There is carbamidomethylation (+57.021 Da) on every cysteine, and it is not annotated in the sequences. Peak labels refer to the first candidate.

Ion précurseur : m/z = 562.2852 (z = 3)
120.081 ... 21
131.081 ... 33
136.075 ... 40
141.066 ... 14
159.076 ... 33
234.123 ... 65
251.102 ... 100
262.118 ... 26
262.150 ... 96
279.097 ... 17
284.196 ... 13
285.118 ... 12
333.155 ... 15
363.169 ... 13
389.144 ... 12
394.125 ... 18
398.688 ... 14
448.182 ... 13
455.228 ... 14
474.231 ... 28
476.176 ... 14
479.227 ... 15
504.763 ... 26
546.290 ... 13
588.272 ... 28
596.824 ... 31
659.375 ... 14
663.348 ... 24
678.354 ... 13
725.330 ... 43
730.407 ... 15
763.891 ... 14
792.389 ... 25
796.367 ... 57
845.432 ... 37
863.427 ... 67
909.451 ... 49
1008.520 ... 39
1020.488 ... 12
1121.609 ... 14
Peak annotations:
262.15 → y_2 +SR
474.23 → y_4 +PD
588.27 → y_5 +N
725.33 → y_6 +H
363.17 → y_6++
796.37 → y_7 +A
398.69 → y_7++
909.45 → y_8 +I
455.23 → y_8++
1008.52 → y_9 +V
504.76 → y_9++
1121.61 → y_10 +I
596.82 → y_11++ +A
678.35 → y_12++ +Y
763.89 → y_14++ +GN
159.08 → b_2 +AS
141.07 → b_2-H2O
476.18 → b_5-NH3
131.08 → a_2
284.20 → int AIV
136.08 → Y immonium
Sequence: ASGNYAIVIAHNPDSR
Posterior probability: 99%
Other candidates: none
Chemical formula: C72H113N23O24 | Bonds covered: 11 of 15 | From protein: Large ribosomal subunit protein uL2 (NEZAVI_LOCUS12199, A0A9P0MQL8) | Observed mass: 1683.834 Da | Order not fixed by the main ion series: A1-S2, G3-N4, P13-D14, S15-R16
Apparently also in the isolation window: DYDALDVANK, charge 2, m/z 562.27; its peaks: b_2 279.10, b_3 394.13, y_5 546.29, y_6 659.38, y_7 730.41, y_8 845.43

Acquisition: The sample was obtained from Nezara viridula. Recorded for this sample: material: salivary glands; sex and stage: mature female; extract: soluble protein extract, trypsin digest. The proteins had been digested by trypsin. The data come from Q Exactive Plus.